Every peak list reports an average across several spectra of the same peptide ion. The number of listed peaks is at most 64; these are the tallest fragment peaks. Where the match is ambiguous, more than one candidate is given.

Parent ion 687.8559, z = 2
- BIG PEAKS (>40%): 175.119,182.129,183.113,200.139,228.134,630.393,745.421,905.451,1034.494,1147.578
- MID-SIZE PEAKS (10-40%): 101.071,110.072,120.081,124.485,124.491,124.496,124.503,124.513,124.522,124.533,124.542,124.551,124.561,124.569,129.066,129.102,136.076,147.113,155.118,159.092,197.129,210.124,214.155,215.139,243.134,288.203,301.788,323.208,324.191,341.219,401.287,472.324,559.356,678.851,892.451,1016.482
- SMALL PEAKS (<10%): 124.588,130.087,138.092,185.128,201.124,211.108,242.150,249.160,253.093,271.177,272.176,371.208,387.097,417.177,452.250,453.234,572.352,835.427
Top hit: QVLEC[Carbamidomethyl]DASALLR [99%]
Modifications: carbamidomethylation on C5 | Elemental formula: C57H99N17O20S | Calculated monoisotopic mass: 1373.6973 Da | Backbone bonds with an ion: 10 of 11 | Protein's organism: Escherichia coli | Residues the ladder does not order: Q1-V2
Identified fragments:
mz,ion
200.139,a2
1147.578,y10
905.451,y8
1034.494,y9
630.393,y6
228.134,b2
175.119,y1
745.421,y7
210.124,b2-H2O
243.134,internal LE
559.356,y5
678.851,prec-H2O²⁺
288.203,y2
324.191,b3-NH3
215.139,internal LE-CO
323.208,b3-H2O
1016.482,y9-H2O
472.324,y4
341.219,b3
101.071,a1
401.287,y3
452.250,b4-H2O
453.234,y8²⁺
211.108,b2-NH3
185.128,internal AL
271.177,y2-NH3

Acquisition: The biological source of the sample is Escherichia coli. Fragmented by HCD.